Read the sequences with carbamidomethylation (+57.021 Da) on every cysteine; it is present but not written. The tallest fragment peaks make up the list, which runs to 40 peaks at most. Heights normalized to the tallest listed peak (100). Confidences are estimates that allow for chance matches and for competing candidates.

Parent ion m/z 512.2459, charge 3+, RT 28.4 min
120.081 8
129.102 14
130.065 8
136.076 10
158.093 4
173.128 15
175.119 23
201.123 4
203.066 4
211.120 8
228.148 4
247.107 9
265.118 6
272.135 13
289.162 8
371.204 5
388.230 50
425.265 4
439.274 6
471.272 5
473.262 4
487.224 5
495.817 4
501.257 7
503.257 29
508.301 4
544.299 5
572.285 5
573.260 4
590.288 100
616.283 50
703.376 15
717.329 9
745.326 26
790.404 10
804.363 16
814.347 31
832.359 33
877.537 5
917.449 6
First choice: ARSWDESLSDVNR
ID confidence: firm, 99%
Other candidates: n/a
Modified residues: none
Chemical formula: C63H99N21O24
Calculated mass: 1533.7172 Da
Precursor error: -0.9 ppm
Bonds covered: 11 of 12
Fragment annotation: 158.093 (b3²⁺), 173.128 (int(SL-CO)), 175.119 (y1), 201.123 (int(SL)), 203.066 (int(SD)), 211.120 (b2-NH3), 228.148 (b2), 272.135 (y2-NH3), 289.162 (y2), 371.204 (y3-NH3), 388.230 (y3), 473.262 (a4), 501.257 (b4), 503.257 (y4), 572.285 (y5-H2O), 573.260 (y5-NH3), 590.288 (y5), 616.283 (b5), 703.376 (y6), 717.329 (a6), 745.326 (b6), 790.404 (y7), 804.363 (a7), 814.347 (b7-H2O), 832.359 (b7)

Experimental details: Recorded for this sample: run type: standard. Peptide fragmentation: HCD. Origin: chemical peptide synthesis.